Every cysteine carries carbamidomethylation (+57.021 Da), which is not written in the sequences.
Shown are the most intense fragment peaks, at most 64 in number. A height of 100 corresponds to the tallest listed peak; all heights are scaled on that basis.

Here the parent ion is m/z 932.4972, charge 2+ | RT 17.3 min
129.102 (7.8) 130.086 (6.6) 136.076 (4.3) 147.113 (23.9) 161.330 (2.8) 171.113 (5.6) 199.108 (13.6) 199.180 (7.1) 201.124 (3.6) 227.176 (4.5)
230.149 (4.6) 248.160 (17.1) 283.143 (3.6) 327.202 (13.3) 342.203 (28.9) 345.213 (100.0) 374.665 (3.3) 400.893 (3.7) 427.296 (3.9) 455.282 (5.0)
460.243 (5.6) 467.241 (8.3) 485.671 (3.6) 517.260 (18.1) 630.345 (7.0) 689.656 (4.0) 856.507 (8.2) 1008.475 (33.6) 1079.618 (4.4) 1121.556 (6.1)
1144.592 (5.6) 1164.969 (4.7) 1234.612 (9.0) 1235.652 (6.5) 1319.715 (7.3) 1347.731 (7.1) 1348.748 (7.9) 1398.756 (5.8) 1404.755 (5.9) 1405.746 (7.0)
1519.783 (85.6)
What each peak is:
mz,ion
147.113,y1
248.160,y2
345.213,y3
460.243,y4
517.260,y5
630.345,y6
856.507,y8
467.241,b3
1008.475,b8
1121.556,b9
1347.731,b11
1404.755,b12
1519.783,b13
129.102,y1-H2O
130.086,y1-NH3
230.149,y2-H2O
327.202,y3-H2O
283.143,a2
171.113,LG internal
199.108,PT internal
199.180,LL-CO internal
227.176,LL internal
342.203,DLL internal
455.282,DLLL internal
136.076,imm Y
1348.748,b11 isotope
1405.746,b12 isotope
Best candidate: YFRPTEVDLLLGDPTK
Confidence: 99%
Molecular formula: C86H134N20O26 | Error: +1.1 ppm | Precursor neutral mass: 1862.980 Da | Stretches of unproven order: Y1-R3, P4-D8

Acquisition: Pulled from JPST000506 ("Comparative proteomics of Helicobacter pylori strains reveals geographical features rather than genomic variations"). Sample details: organism: Helicobacter pylori. Enzyme: trypsin.